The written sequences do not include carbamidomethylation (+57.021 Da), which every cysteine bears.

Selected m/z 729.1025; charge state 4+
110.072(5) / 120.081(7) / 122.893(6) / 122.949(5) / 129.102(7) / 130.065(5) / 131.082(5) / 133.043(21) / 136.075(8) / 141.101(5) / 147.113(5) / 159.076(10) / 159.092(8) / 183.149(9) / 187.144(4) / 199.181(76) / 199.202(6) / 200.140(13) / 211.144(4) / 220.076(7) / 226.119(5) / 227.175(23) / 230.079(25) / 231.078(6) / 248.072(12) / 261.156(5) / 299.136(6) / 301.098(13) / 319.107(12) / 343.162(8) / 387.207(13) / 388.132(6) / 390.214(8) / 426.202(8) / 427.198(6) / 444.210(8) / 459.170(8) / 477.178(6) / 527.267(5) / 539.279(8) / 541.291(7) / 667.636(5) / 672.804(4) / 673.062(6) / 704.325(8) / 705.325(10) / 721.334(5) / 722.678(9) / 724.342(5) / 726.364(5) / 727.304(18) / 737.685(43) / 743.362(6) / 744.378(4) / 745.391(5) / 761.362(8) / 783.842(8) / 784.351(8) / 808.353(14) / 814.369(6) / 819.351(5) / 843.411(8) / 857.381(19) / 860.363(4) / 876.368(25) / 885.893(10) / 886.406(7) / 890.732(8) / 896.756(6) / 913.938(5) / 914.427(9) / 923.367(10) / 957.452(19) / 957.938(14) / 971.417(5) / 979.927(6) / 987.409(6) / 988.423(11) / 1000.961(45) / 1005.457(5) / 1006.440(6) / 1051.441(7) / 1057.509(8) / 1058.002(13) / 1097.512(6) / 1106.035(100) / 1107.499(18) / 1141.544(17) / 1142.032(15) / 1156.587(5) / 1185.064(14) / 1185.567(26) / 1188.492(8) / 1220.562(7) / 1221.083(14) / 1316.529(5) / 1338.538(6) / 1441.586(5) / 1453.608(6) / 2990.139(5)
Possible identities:
#1 IICSASAPISSLFLHQHQDSESDQSR	very strong, 99%
Mods: only the fixed ones | Calculated monoisotopic mass: 2912.3723 Da | Precursor mass error: +3.0 ppm | Cleavages seen: 19 of 25 | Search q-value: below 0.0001 | Protein: AFG1-like ATPase (Afg1l, Q3V384)
Peak identities:
1106.035	y19++
199.181	a2+
1000.961	y17++
737.685	y19+++
1185.567	y21++ iso1
227.175	b2+
133.043	immonium C(cam)
857.381	y14++
957.452	y16++
727.304	y12++
1141.544	y20++
808.353	y7+
1185.064	y21++
387.207	b3+
301.098	internal CSA-H2O
1058.002	y18++ iso1
319.107	internal CSA
248.072	internal CS
159.076	internal SA
923.367	y8+
705.325	y18+++
183.149	internal PI-CO
784.351	y13++ iso1
761.362	y20+++
390.214	y3+
1057.509	y18++
1188.492	y10+
783.842	y13++
1220.562	y22++
220.076	internal CS-CO
120.081	immonium F
1051.441	y9+
1453.608	y12+
1097.512	y19-NH3++
667.636	y17+++
131.082	internal SA-CO
913.938	y15++
110.072	immonium H
527.267	b5-H2O+
1316.529	y11+
211.144	internal PI
Probably co-isolated: DNLTLWTSDMQGDGEEQNK, 3+, precursor 727.65. Ions: y1+ 147.113, b2+ 230.079, y2+ 261.156, b3+ 343.162, b4+ 444.210, y6+ 704.325, y7+ 819.351, y8+ 876.368

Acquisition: The sample was prepared from Mus musculus. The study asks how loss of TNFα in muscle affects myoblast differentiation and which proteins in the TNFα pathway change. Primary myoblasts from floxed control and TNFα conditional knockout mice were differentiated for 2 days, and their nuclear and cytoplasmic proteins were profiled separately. Digestion: trypsin. The measurements used Orbitrap Exploris 480 as the mass spectrometer and HCD for fragmentation.